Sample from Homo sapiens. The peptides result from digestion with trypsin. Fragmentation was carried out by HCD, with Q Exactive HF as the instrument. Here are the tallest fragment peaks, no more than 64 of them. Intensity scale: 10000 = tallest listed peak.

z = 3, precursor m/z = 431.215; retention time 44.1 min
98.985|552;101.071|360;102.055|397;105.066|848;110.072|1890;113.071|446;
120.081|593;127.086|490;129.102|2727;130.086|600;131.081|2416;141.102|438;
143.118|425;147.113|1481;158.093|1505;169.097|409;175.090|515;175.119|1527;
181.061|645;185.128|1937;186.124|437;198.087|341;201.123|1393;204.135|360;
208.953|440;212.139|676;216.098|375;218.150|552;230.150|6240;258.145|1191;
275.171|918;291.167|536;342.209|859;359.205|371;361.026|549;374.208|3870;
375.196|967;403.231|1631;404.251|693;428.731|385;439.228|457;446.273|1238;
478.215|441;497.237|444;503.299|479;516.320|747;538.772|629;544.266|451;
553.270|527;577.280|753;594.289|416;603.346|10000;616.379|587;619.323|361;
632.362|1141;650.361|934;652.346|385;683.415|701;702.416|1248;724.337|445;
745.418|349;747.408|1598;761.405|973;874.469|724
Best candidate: SQAMEELKAER (confidence 0.90)
PTMs: none; Theoretical neutral mass: 1290.6238 Da; Backbone bonds with an ion: 7 of 10; From protein: RNA polymerase-associated protein RTF1 homolog (RTF1, Q92541); Measured neutral mass: 1290.623 Da; Order taken from the database: S1-Q2, A3-M4, A9-E10
Annotated peaks:
immonium Q	101.071
immonium E	102.055
y1-NH3	158.093
y1	175.119
b2-H2O	198.087
b2	216.098
y3	375.196
y7-H2O(2+)	428.731
y4	503.299
y9(2+)	538.772
y10-NH3(2+)	594.289
y5	616.379
y6	745.418
y7	874.469